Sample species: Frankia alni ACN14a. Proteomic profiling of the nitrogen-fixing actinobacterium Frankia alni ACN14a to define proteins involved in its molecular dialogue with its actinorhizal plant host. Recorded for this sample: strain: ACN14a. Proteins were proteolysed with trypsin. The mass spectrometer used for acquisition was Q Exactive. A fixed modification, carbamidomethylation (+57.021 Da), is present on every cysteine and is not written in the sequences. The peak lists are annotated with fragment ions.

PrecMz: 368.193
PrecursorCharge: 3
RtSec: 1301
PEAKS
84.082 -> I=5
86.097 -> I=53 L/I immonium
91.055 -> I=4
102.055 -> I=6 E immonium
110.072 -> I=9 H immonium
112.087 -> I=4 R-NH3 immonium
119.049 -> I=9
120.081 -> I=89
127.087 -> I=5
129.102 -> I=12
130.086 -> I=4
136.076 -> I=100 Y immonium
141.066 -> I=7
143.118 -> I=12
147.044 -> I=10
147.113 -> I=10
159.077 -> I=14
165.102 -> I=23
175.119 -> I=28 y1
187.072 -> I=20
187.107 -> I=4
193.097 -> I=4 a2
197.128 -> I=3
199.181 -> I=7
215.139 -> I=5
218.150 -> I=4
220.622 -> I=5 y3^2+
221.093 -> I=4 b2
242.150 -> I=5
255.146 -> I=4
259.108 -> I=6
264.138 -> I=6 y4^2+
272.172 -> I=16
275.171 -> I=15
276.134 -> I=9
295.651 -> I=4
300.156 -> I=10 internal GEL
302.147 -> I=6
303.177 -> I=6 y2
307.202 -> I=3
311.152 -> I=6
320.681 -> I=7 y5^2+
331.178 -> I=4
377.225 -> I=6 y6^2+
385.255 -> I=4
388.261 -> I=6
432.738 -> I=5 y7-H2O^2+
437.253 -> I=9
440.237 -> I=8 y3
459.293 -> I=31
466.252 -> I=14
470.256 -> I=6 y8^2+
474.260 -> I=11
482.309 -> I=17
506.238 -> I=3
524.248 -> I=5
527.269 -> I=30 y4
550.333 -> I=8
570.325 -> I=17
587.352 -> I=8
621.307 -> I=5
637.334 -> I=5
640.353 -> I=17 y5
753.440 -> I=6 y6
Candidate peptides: {"YGELLSHQR": "99%"}
PTMs: none | Chemical formula: C48H75N15O15 | Calculated monoisotopic mass: 1101.5567 Da | Explained intensity: 40% | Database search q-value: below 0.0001 | Protein: Glycosyl transferase (FRAAL6633, Q0RBD0) | Location: 104-112 | Observed mass: 1101.557 Da | Stretches of unproven order: none